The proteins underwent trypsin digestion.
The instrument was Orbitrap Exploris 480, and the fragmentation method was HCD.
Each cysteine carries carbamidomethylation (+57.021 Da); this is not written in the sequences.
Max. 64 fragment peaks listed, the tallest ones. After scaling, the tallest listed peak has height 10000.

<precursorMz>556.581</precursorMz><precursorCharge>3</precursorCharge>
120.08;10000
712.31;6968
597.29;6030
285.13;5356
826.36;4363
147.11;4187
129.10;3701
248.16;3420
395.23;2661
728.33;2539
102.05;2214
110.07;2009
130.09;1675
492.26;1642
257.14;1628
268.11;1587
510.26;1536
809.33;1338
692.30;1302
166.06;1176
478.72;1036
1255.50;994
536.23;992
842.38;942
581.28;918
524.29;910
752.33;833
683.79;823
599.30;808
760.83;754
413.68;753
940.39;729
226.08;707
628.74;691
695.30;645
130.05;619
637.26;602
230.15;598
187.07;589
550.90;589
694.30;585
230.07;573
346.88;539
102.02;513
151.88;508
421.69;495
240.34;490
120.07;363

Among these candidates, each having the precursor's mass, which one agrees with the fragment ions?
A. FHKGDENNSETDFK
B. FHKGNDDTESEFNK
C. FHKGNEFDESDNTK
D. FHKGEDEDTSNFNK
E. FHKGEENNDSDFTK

E

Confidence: almost certain, 99%
Labelled peaks:
102.05 → imm(E)
110.07 → imm(H)
120.08 → imm(F)
129.10 → y(1)-H2O
130.09 → y(1)-NH3
147.11 → y(1)
187.07 → internal GE
230.07 → internal ND
230.15 → y(2)-H2O
248.16 → y(2)
257.14 → a(2)
285.13 → b(2)
395.23 → y(3)
413.68 → y(7)++
421.69 → b(7)++
478.72 → b(8)++
510.26 → y(4)
536.23 → b(9)++
550.90 → precursor-NH3+++
581.28 → b(5)-H2O
597.29 → y(5)
599.30 → b(5)
628.74 → b(11)-NH3++
637.26 → b(11)++
683.79 → y(12)-NH3++
692.30 → y(12)++
694.30 → y(6)-H2O
712.31 → y(6)
728.33 → b(6)
752.33 → y(13)-NH3++
760.83 → y(13)++
809.33 → y(7)-NH3
826.36 → y(7)
842.38 → b(7)
940.39 → y(8)
1255.50 → y(11)